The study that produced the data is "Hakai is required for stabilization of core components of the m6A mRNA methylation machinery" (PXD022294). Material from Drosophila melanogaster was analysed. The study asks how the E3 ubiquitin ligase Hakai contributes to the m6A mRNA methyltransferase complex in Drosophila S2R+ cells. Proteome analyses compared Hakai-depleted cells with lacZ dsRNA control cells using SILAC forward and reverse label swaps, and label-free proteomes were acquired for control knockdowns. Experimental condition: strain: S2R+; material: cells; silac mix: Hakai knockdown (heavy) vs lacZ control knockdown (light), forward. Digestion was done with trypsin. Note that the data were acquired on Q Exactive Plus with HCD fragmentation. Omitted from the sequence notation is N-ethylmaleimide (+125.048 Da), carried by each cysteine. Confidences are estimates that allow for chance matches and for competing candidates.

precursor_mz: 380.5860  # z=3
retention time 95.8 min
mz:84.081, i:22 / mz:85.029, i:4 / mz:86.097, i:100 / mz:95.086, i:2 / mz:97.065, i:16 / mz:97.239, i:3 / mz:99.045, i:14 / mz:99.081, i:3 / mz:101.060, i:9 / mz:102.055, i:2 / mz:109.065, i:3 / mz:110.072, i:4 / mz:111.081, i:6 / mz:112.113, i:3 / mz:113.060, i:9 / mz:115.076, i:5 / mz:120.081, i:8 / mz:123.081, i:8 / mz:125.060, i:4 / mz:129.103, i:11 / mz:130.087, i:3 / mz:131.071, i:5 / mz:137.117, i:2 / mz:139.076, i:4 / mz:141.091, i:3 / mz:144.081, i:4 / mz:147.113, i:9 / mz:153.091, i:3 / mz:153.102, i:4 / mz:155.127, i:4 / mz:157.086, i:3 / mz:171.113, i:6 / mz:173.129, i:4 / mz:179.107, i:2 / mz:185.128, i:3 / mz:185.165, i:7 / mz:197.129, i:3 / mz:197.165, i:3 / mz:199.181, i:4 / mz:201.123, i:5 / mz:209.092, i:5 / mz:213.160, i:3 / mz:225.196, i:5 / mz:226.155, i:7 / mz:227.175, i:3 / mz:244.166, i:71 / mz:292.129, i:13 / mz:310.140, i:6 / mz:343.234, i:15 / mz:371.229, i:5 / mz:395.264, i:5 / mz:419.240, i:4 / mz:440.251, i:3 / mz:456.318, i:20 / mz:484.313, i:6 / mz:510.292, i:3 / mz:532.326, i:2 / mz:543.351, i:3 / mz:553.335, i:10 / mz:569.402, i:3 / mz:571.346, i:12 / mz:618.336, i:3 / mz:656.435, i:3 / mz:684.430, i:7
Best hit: KIELSILVPK 0.99
Molecular formula: C54H98N12O14
Calculated monoisotopic mass: 1138.7325 Da
Share of listed intensity explained: 63%
Bond coverage: 7 of 9
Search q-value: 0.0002
Species: Drosophila melanogaster
Residues the ladder does not order: K1-E3
What each peak is: 84.081 -> K-NH3 immonium, 86.097 -> L/I immonium, 102.055 -> E immonium, 129.103 -> y1-H2O, 130.087 -> y1-NH3, 147.113 -> y1, 173.129 -> int. LS-CO, 185.165 -> int. LV-CO, 197.129 -> int. VP, 199.181 -> int. IL-CO, 201.123 -> int. LS, 213.160 -> int. LV, 226.155 -> y2-H2O, 227.175 -> int. IL, 244.166 -> y2, 343.234 -> y3, 371.229 -> b3, 456.318 -> y4, 484.313 -> b4, 543.351 -> a5, 553.335 -> b5-H2O, 569.402 -> y5, 571.346 -> b5, 656.435 -> y6, 684.430 -> b6